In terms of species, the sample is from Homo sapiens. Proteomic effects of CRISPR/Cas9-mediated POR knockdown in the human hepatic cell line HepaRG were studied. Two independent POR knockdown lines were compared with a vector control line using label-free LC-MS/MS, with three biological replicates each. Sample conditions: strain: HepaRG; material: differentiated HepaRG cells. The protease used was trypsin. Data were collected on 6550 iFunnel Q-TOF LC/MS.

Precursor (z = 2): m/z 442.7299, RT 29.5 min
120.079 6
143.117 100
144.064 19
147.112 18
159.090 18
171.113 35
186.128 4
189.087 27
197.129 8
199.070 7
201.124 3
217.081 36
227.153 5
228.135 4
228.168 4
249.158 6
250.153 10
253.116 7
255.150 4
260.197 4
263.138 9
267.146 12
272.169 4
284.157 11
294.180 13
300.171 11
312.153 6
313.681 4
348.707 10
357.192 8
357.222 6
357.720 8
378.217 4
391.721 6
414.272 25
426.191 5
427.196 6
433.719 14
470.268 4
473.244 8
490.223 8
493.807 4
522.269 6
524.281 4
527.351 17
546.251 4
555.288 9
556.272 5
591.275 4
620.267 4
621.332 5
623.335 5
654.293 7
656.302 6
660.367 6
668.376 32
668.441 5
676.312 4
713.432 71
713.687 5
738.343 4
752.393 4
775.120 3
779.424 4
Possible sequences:
1) DTLNFFK | fairly confident
Calculated mass: 883.4440 Da
Mass error: +1.4 ppm
Explained intensity: 26%
Backbone bonds with an ion: 4 of 6
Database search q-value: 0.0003
Protein match: UDP-glucuronosyltransferase 1A6 (UGT1A6, P19224)
Taxon: Homo sapiens
Neutral mass: 883.445 Da
Order not fixed by the main ion series: D1-T2, N4-F5
Peak identities: 217.081 b(2), 668.376 y(5), 189.087 a(2), 147.112 y(1), 433.719 prec-H2O²⁺, 294.180 y(2), 555.288 y(4), 199.070 b(2)-H2O, 312.153 b(3)-H2O, 522.269 internal-LNFF, 120.079 F immonium, 752.393 y(6)-NH3, 738.343 b(6), 591.275 b(5)